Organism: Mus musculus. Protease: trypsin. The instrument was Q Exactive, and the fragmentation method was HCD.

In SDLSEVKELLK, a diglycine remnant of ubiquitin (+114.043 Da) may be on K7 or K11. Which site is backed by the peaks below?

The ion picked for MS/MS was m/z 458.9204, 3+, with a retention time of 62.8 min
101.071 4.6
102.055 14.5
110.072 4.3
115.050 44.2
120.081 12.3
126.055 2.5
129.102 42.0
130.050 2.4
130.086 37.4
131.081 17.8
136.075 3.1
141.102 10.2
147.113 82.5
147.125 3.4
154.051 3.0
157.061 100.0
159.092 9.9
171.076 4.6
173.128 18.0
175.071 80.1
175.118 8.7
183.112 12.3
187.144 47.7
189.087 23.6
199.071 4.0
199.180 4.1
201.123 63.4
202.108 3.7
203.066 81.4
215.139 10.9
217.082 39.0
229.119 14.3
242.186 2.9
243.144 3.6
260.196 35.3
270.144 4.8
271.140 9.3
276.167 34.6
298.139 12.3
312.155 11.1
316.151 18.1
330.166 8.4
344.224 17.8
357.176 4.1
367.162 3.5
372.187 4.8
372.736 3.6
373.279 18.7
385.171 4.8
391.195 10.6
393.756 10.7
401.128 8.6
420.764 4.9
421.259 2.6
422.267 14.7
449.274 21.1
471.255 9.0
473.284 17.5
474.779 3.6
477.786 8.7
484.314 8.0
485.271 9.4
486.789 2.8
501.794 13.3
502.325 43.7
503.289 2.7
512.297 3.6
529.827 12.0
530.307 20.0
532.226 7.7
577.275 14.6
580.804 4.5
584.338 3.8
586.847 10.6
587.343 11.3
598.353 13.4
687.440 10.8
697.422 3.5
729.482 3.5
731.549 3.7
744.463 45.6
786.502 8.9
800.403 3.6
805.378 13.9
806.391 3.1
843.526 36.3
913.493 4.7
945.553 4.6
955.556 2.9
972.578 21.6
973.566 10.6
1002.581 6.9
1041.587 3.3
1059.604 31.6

Agreement with y1 at 147.113, y3++ at 187.144 and y4 at 502.325 is found for K7 but not for K11. The modification sits at K7, so the peptide is SDLSEVK(gg)ELLK.

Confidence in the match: 99%
Fragment matches:
102.055 → immonium E
129.102 → y1-H2O
130.086 → y1-NH3
147.113 → y1
173.128 → LS-CO internal
175.071 → a2
183.112 → LS-H2O internal
187.144 → y3++
189.087 → SE-CO internal
199.071 → SE-H2O internal
201.123 → LS internal
203.066 → b2
217.082 → SE internal
229.119 → DL internal
242.186 → y2-H2O
260.196 → y2
298.139 → b3-H2O
312.155 → LSE-H2O internal
316.151 → b3
330.166 → LSE internal
372.187 → K(gg)E internal
372.736 → y5++
373.279 → y3
385.171 → b4-H2O
422.267 → y6++
471.255 → EVK(gg) internal
477.786 → y7-H2O++
484.314 → y4-H2O
485.271 → K(gg)EL internal
486.789 → y7++
502.325 → y4
530.307 → y8++
532.226 → b5
584.338 → VK(gg)EL internal
586.847 → y9++
587.343 → y9++ isotope
598.353 → K(gg)ELL internal
744.463 → y5
843.526 → y6
955.556 → y7-NH3
972.578 → y7
1041.587 → y8-H2O
1059.604 → y8